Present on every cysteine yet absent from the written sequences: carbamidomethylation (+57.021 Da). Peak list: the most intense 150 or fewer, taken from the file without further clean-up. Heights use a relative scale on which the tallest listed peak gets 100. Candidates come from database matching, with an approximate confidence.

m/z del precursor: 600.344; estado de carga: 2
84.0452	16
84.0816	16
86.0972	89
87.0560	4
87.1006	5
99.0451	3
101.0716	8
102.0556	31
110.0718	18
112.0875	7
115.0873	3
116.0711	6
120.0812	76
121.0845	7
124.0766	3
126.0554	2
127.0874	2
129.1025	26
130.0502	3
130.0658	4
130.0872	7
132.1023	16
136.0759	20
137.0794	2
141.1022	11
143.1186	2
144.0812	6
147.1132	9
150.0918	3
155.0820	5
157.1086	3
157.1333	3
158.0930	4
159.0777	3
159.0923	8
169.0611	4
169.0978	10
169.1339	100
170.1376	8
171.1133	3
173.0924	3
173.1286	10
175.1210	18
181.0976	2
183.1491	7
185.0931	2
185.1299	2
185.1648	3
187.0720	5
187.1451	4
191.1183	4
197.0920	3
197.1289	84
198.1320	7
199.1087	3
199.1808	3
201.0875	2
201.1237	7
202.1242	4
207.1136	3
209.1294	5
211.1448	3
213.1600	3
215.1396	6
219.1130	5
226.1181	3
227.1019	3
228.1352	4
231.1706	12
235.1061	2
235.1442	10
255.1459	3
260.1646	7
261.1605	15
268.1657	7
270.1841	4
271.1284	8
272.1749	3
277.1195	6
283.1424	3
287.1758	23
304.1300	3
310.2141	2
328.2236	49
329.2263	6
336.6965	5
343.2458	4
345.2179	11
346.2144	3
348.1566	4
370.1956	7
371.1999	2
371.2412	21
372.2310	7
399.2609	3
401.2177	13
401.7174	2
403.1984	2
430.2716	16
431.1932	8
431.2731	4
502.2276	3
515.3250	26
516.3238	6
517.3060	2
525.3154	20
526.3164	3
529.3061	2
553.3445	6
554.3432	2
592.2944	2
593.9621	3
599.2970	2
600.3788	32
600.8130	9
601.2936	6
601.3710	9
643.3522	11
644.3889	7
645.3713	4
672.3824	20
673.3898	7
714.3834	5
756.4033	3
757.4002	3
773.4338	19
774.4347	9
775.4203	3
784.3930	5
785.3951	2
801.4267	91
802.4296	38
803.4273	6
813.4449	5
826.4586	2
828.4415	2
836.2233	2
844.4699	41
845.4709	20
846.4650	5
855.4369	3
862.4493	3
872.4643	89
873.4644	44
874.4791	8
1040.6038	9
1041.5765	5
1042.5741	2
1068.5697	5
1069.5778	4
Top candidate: RLTPGFEAPVL (99%)
Elemental formula: C56H90N14O15
Calculated monoisotopic mass: 1198.6710 Da
Intensity explained: 50%
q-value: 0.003
Neutral mass: 1198.673 Da
Specificity: one end was not made by the enzyme
Order not fixed by the main ion series: R1-T3, P4-G5
Ions assigned:
immonium E-H2O: 84.0452
immonium L/I: 86.0972
immonium L/I iso1: 87.1006
immonium E: 102.0556
immonium R-NH3: 112.0875
immonium F: 120.0812
immonium F iso1: 121.0845
y1: 132.1023
y2-H2O: 213.1600
y2: 231.1706
internal-APV: 268.1657
y3-H2O: 310.2141
y3: 328.2236
y3 iso1: 329.2263
b6++: 336.6965
a3: 343.2458
internal-FEA: 348.1566
b3: 371.2412
y4: 399.2609
b7++: 401.2177
b7++ iso1: 401.7174
internal-TPGF: 403.1984
internal-PGFE: 431.1932
internal-PGFEA: 502.2276
b5: 525.3154
b5 iso1: 526.3164
a6: 644.3889
b6: 672.3824
b6 iso1: 673.3898
y7-H2O: 714.3834
a7: 773.4338
a7 iso1: 774.4347
b7-NH3: 784.3930
b7-NH3 iso1: 785.3951
b7: 801.4267
b7 iso1: 802.4296
b7 iso2: 803.4273
a8: 844.4699
a8 iso1: 845.4709
b8-NH3: 855.4369
b8: 872.4643
b8 iso1: 873.4644

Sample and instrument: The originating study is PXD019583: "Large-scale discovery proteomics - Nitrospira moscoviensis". In terms of species, the sample is from Nitrospira moscoviensis. Deep discovery proteomics of the nitrite-oxidizing bacterium Nitrospira moscoviensis grown on nitrite in a membrane bioreactor, to confirm expression of a genome-scale metabolic model. A soluble/whole-cell protein digest was split into 8 high pH reversed-phase fractions, and a membrane protein fraction was digested with five protease schemes; each was injected in duplicate. The sample: strain: M-1; genome: NZ_CP011801.1; material: cells; medium: NOB mineral salts medium with nitrite; setting: membrane bioreactor, steady state; extract: membrane protein fraction (DDM solubilised). The enzyme used for digestion was trypsin. Source instrument: Q Exactive.